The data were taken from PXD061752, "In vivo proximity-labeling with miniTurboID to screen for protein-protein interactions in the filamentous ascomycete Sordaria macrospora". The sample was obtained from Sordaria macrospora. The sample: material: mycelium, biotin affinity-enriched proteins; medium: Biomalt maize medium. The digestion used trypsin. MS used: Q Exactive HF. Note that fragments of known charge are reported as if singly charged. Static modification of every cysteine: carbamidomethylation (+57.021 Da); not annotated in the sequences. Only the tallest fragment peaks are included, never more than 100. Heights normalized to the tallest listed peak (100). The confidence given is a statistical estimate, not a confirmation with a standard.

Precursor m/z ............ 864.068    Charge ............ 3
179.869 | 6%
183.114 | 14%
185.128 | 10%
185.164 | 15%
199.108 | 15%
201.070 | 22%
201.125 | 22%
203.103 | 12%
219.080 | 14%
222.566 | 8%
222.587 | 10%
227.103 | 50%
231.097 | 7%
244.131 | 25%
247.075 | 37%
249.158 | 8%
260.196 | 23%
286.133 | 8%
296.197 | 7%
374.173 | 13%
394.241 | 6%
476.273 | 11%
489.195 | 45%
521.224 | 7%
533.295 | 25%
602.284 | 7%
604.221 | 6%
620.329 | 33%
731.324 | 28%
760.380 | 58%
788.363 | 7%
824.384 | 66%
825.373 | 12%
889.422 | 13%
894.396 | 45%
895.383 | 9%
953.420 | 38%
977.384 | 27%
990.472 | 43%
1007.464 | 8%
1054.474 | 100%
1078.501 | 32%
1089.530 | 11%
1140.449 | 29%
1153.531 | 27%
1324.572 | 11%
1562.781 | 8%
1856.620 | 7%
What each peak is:
y2 +LK 260.196
y4 +SE 476.273
y5 +G 533.295
y6 +S 620.329
y8 +GM(ox) 824.384
y9 +E 953.420
y10 +T 1054.474
y11 +V 1153.531
b2 +MD 247.075
b8 977.384
b9 +Y 1140.449
b11 +IA 1324.572
y8-CH4SO 760.380
y9-CH4SO 889.422
y10-CH4SO 990.472
a2 219.080
internal VT-H2O 183.114
internal IA 185.128
internal PE-CO 199.108
internal VT 201.125
internal TE-CO 203.103
internal PE 227.103
internal TE 231.097
internal PEF 374.173
internal DPEF 489.195
internal DLEY 521.224
internal PEFDL 602.284
internal PEFDLE 731.324
Sequences that fit:
1) MDPEFDLEYIALVTEGM(ox)SGSELK - 99%
Protein match: AAA+ ATPase domain-containing protein (SMACR_01825, A0A8S9A5U2)
Protein positions: 309-331
Organism: Sordaria macrospora
Neutral mass: 2589.182 Da